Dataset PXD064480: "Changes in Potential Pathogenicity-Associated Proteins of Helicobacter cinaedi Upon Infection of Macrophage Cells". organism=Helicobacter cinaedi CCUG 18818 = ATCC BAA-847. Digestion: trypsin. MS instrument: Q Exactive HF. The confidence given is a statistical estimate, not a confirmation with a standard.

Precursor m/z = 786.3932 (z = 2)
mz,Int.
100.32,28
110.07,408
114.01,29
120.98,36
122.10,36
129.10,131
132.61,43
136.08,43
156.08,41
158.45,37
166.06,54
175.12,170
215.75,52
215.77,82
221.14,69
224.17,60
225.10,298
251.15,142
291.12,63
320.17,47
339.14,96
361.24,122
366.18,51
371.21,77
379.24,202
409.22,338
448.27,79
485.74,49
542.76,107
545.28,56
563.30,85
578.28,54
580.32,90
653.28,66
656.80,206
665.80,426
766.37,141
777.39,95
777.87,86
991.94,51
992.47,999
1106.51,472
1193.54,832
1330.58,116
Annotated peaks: 175.12 = y1, 409.22 = y3, 653.28 = y5, 766.37 = y6, 992.47 = y8, 1106.51 = y9, 1193.54 = y10, 1330.58 = y11, 665.80 = y11++, 379.24 = b3, 580.32 = b5, 656.80 = y11-H2O++, 224.17 = b2-H2O, 361.24 = b3-H2O, 448.27 = b4-H2O, 563.30 = b5-NH3, 777.39 = p-H2O++, 777.87 = p-NH3++, 225.10 = internal HS, 251.15 = internal LH, 339.14 = internal HSN, 110.07 = imm(H), 136.08 = imm(Y)
Rank 1: KLHSNPELEDAYR
P(correct): 0.99
Also possible: none
Calculated mass: 1570.7740 Da
Mass error: -1.3 ppm
Bonds covered: 8 of 12
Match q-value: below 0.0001
From protein: Fumarate reductase flavoprotein subunit (frdA, A0AAI8MPC7)
Protein positions: 512-524
Organism: Helicobacter cinaedi
Observed mass: 1570.772 Da
Order not fixed by the main ion series: K1-L2, P6-E7, E9-D10, A11-Y12